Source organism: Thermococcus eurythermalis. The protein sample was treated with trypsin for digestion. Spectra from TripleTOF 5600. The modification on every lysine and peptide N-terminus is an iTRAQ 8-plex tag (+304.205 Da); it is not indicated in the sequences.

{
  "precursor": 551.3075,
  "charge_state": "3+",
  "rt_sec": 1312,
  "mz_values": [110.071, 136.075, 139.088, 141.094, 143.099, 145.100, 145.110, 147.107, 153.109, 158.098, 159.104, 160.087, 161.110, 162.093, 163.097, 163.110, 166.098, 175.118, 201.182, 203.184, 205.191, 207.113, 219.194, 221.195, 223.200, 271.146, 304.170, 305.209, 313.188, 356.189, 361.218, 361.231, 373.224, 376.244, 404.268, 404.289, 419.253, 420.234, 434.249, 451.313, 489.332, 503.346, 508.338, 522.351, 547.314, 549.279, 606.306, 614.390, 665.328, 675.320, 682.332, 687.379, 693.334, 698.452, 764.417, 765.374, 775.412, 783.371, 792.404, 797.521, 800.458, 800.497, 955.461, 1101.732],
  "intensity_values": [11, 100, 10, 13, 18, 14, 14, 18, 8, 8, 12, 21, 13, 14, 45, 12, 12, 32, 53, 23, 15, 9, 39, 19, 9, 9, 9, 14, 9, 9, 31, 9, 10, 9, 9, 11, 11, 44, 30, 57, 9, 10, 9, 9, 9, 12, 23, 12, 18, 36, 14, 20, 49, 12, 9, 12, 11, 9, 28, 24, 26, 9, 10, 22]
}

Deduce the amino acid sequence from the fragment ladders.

Precursor (3+) at m/z 551.3075: neutral mass 1650.901 Da.

The b ladder begins at 1.007 (a proton) and is read from the N-terminus:
b1 420.234: +419.227 = D with the terminal +304.21
b2 549.279: +129.045 = E
b3 606.306: +57.027 = G
b4 693.334: +87.028 = S
b5 792.404: +99.070 = V
b6 955.461: +163.057 = Y
Step from the final b ion to the whole peptide (MH+ - H2O): 678.44 = unidentified residues

Combined: DEGSVY(678.44 Da). These steps give only the mass of each gap.

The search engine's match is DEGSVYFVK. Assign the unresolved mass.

FVK[iTRAQ8plex] accounts for the 678.44 gap (calc. 678.437).
The peptide's calculated mass is 1650.908 Da.

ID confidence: 0.99
Explained peaks: 451.31 (y1), 420.23 (b1), 549.28 (b2), 606.31 (b3), 693.33 (b4), 792.40 (b5), 955.46 (b6), 675.32 (b4-H2O), 136.08 (Imm-Y), 305.21 (whole tag)